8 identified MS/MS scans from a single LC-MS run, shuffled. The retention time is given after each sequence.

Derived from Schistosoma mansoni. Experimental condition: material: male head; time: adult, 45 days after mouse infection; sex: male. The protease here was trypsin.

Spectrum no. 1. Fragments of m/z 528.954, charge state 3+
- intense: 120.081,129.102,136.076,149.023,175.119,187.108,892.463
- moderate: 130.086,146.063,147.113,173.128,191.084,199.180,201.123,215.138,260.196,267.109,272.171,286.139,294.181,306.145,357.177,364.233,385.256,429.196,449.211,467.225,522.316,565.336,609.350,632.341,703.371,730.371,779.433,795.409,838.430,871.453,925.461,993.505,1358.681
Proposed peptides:
#1 LLHEVTPGESHIPR: 0.99
Marked peaks:
y1+	175.119
a2+	199.180
y2+	272.171
b3+	364.233
y3+	385.256
internal HEVT	467.225
y4+	522.316
y5+	609.350
y7+	795.409
y8+	892.463
y9+	993.505
y12+	1358.681
Eluted at 48.0 min

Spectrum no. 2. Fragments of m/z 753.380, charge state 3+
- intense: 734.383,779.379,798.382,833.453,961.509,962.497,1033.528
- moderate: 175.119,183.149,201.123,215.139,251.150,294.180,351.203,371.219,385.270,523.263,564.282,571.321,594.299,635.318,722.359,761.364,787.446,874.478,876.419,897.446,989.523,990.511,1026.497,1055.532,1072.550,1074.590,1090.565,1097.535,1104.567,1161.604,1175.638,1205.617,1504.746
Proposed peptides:
#1 LHGQSAQGPLTAAEVYAM[+15.9949]LER: 0.99
Marked peaks:
y1+	175.119
internal LT	215.139
b2+	251.150
b5+	523.263
y4+	564.282
y5-CH4SO+	571.321
b6+	594.299
y5+	635.318
b7+	722.359
y6-CH4SO+	734.383
b8-H2O+	761.364
b8+	779.379
y6+	798.382
y7-CH4SO+	833.453
y7+	897.446
y8-CH4SO+	962.497
b10+	989.523
y8+	1026.497
y9-CH4SO+	1033.528
b11-H2O+	1072.550
b11+	1090.565
y9+	1097.535
y10-CH4SO+	1104.567
b12+	1161.604
y11-CH4SO+	1205.617
Eluted at 120.5 min

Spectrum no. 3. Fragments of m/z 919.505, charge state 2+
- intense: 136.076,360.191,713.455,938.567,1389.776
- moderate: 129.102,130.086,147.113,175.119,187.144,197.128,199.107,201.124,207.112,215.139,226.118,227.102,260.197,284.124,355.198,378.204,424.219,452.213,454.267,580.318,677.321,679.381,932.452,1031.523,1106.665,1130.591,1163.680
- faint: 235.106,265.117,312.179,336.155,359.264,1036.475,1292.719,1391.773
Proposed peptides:
#1 LTYAPEGPAPQPSAVVLK: 0.99
Marked peaks:
y1-H2O+	129.102
y1-NH3+	130.086
Imm-Y	136.076
y1+	147.113
a2+	187.144
b2-H2O+	197.128
internal PE-CO	199.107
internal YA-CO	207.112
b2+	215.139
internal PQ	226.118
internal PE	227.102
internal YA	235.106
y2+	260.197
internal TY	265.117
internal PEG	284.124
internal TYA	336.155
internal PSAV	355.198
y3+	359.264
b3-H2O+	360.191
b3+	378.204
internal PEGPA	452.213
internal PSAVV	454.267
y7+	713.455
y9+	938.567
y11+	1106.665
y12+	1163.680
y13+	1292.719
y14+	1389.776
Eluted at 104.9 min

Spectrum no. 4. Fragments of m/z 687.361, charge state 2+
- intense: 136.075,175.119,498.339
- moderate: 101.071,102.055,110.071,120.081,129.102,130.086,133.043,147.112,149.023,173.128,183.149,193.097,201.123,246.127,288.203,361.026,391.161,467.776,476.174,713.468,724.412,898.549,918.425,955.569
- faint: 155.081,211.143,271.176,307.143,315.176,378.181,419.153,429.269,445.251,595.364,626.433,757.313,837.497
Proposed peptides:
#1 [-17.0265]-QSGYGGQSKPILR: 0.99
Marked peaks:
Imm-Q	101.071
Imm-Y	136.075
y1+	175.119
y2-NH3+	271.176
y2+	288.203
a4+	391.161
b4+	419.153
b5+	476.174
y4+	498.339
y5+	626.433
y6+	713.468
y8+	898.549
y9+	955.569
Eluted at 47.7 min

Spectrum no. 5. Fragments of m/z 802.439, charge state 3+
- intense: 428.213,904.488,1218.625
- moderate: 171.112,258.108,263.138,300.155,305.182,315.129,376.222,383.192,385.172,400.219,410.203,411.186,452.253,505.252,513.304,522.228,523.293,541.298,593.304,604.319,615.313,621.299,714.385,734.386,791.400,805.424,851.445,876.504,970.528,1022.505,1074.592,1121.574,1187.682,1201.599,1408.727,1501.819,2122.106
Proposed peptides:
#1 LGLPTADHVLGLPVGNHVYFSAK: 0.99
Marked peaks:
b2+	171.112
internal VY	263.138
y3+	305.182
internal PTAD	385.172
y4+	452.253
internal PVGNH	505.252
internal PTADH	522.228
internal PVGNHV	604.319
y5+	615.313
internal PTADHV	621.299
y6+	714.385
b8+	805.424
y7+	851.445
b9+	904.488
y9+	1022.505
b11+	1074.592
y10+	1121.574
b12+	1187.682
y11-NH3+	1201.599
y11+	1218.625
y14+	1501.819
y20+	2122.106
Eluted at 138.9 min

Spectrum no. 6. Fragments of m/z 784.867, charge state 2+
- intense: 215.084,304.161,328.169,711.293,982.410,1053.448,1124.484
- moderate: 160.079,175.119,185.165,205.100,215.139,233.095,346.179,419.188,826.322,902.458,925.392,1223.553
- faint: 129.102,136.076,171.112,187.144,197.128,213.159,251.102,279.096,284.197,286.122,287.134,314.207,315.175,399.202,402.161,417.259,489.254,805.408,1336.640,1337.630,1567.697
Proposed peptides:
#1 MTLVAAGVDYEDER: 0.99
Marked peaks:
Imm-Y	136.076
internal VA	171.112
y1+	175.119
internal LV-CO	185.165
internal TL-CO	187.144
internal TL-H2O	197.128
a2+	205.100
internal LV	213.159
b2-H2O+	215.084
internal TL	215.139
b2+	233.095
internal DY-CO	251.102
internal DY	279.096
internal LVA	284.197
y2-NH3+	287.134
y2+	304.161
internal TLV	314.207
b3-H2O+	328.169
b3+	346.179
y3-NH3+	402.161
y3+	419.188
y5+	711.293
y6+	826.322
y7+	925.392
y8+	982.410
y9+	1053.448
y10+	1124.484
y11+	1223.553
y12+	1336.640
Eluted at 100.5 min

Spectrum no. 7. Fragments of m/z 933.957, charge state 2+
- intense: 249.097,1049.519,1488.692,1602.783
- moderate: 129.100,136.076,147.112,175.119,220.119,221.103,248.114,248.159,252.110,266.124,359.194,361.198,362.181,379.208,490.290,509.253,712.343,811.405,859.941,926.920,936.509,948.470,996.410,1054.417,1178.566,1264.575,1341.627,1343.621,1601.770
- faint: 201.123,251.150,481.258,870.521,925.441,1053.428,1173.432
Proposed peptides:
#1 QHLFYETHVC[+57.0215]TIYR: 0.90
Marked peaks:
Imm-Y	136.076
y1+	175.119
b2-H2O+	248.114
b2-NH3+	249.097
internal HL	251.150
b2+	266.124
b3-H2O+	361.198
b3-NH3+	362.181
b3+	379.208
b4-NH3+	509.253
y5+	712.343
y6+	811.405
parent-NH3++	925.441
y7+	948.470
y8+	1049.519
y9+	1178.566
y10+	1341.627
y11+	1488.692
y12+	1601.770
Eluted at 77.5 min

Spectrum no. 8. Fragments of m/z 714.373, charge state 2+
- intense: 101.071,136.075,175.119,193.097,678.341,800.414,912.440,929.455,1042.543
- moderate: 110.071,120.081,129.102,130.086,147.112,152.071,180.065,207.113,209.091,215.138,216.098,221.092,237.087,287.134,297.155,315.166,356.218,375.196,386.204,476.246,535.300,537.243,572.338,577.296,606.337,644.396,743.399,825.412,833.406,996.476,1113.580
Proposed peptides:
#1 VSQAIEGHAAAFAR: 0.99
Marked peaks:
Imm-Q	101.071
Imm-H	110.071
Imm-F	120.081
y1+	175.119
internal SQ	216.098
internal SQA	287.134
b3-H2O+	297.155
b3+	315.166
b4+	386.204
y5+	535.300
y6+	606.337
y7+	743.399
y8+	800.414
y9-NH3+	912.440
y9+	929.455
y10+	1042.543
y11+	1113.580
Eluted at 46.5 min